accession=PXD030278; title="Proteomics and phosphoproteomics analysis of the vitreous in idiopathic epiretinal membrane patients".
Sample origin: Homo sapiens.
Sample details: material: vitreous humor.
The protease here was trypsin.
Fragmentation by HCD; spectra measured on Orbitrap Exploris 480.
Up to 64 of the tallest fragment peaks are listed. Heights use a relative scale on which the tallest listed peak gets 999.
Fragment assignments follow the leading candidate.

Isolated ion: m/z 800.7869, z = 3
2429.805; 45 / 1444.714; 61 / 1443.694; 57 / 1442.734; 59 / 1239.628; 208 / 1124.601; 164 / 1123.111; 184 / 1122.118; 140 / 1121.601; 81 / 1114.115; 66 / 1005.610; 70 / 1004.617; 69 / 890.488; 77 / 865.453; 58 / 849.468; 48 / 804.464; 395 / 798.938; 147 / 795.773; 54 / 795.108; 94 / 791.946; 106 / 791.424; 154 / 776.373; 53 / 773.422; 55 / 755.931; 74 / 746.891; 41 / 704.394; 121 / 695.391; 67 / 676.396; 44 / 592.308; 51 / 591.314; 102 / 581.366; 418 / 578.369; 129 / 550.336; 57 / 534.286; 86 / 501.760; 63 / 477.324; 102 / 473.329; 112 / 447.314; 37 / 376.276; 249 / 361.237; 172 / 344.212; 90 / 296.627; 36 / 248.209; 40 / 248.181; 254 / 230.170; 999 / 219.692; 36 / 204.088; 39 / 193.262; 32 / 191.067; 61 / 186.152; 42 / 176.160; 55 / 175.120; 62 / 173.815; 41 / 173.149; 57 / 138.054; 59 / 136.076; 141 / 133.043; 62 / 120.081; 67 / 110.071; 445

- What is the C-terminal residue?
  Lysine, symbol K.

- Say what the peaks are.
  y1 +K[+229.1629] at 376.276 | y2 +T at 477.324 | y3 +T at 578.369 | y5 +PE at 804.464 | y6(2+) +K[+229.1629] at 581.366 | y9(2+) +YAD at 755.931 | b1 +[+229.1629]-N at 344.212 | b2 +W[+3.9949] at 534.286 | b3 +G at 591.314 | b4 +L at 704.394 | b5 +S at 791.424 | b6 +V at 890.488 | b8 +YA at 1124.601 | b9 +D at 1239.628 | b10(2+) +K[+229.1629] at 798.938 | b5-18 at 773.422 | a4 at 676.396 | p-17(3+) at 795.108 | imm(Y) at 136.076 | tag ion at 230.170

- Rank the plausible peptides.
  [+229.1629]-NW[+3.9949]GLSVYADK[+229.1629]PETTK[+229.1629]
Conf.: highly likely

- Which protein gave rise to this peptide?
  Alpha-1-acid glycoprotein 1 (ORM1, P02763), residues 139 to 153.

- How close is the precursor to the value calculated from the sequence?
  Since the calculated m/z is 800.7841, the error works out to +3.5 ppm.